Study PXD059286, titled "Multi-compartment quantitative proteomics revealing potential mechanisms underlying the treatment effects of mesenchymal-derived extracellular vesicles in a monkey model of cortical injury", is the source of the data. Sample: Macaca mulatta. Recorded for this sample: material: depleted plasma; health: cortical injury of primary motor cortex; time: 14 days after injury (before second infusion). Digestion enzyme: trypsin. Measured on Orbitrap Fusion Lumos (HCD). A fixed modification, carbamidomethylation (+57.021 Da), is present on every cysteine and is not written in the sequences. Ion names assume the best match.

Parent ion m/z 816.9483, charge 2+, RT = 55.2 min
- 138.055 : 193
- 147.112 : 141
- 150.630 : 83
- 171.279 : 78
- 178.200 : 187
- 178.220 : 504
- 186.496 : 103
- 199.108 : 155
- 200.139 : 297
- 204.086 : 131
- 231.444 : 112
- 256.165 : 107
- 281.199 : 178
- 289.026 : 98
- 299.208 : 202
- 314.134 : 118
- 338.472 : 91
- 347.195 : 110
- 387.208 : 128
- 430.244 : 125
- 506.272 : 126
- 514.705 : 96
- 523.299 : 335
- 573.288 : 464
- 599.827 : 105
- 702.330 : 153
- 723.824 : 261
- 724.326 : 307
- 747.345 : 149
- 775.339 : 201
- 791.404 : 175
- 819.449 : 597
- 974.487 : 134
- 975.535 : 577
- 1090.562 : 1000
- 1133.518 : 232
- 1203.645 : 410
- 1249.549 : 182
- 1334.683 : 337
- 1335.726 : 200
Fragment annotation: 1090.562 = y11, 819.449 = y8, 975.535 = y10, 1203.645 = y12, 1334.683 = y13, 523.299 = y5, 200.139 = b2, 299.208 = b3, 281.199 = b3-H2O, 506.272 = y5-NH3, 430.244 = b4
Best hit: AKVMLN[+0.9840]GVPAQPPGPR (90%)
Molecular formula: C72H121N21O20S; Theoretical neutral mass: 1631.8817 Da; Precursor mass error: +0.2 ppm; Backbone bonds with an ion: 7 of 15; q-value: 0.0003; Precursor neutral mass: 1631.882 Da